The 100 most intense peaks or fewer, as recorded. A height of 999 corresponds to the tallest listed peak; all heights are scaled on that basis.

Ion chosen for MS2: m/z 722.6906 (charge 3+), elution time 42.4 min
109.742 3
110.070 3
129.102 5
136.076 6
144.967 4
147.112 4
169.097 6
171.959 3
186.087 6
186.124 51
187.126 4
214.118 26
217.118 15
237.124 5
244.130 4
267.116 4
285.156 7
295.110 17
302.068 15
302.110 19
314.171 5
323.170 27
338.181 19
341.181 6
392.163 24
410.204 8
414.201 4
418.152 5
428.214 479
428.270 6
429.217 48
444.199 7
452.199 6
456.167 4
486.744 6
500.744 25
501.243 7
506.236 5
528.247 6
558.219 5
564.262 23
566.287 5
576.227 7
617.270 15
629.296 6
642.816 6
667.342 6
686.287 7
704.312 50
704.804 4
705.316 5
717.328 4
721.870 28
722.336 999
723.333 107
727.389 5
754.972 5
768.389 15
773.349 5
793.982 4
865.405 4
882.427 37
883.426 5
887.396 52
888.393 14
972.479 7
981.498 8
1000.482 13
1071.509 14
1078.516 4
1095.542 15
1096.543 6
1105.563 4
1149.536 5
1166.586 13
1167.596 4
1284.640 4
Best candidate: RQENTSGNIANVNTTGYQAK
Match probability: 0.99
Elemental formula: C88H144N30O34
Calculated monoisotopic mass: 2165.0461 Da
Mass error: +1.8 ppm
Explained intensity: 13%
Bonds covered: 13 of 19
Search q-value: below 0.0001
Residues the ladder does not order: R1-E3, S6-G7, G16-A19
Annotation:
  887.396 b8
  882.427 y8
  500.744 b9^2
  1095.542 y10
  768.389 y7
  1071.509 b10
  888.393 b8 iso1
  1166.586 y11
  1000.482 b9
  981.498 y9
  444.199 b8^2
  501.243 b9^2 iso1
  285.156 int GNI
  972.479 a9
  629.296 b5
  642.816 b12^2
  667.342 y6
  528.247 b4
  1096.543 y10 iso1
  136.076 Y immonium
  566.287 y5
  883.426 y8 iso1
  773.349 b7
  129.102 y1-H2O
  1149.536 y11-NH3
  1078.516 y10-NH3
  865.405 y8-NH3
  1284.640 b12
  1167.596 y11 iso1
  147.112 y1
  414.201 b3

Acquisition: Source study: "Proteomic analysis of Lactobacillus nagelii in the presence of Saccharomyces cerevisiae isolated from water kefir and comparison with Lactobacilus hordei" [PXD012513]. Sample details: organism: Liquorilactobacillus hordei; strain: TMW 1.1822; material: whole culture cells; treatment: none (single culture); time: 10 hour; medium: water kefir medium. Proteolysis was carried out with trypsin. Acquisition: HCD on Q Exactive HF.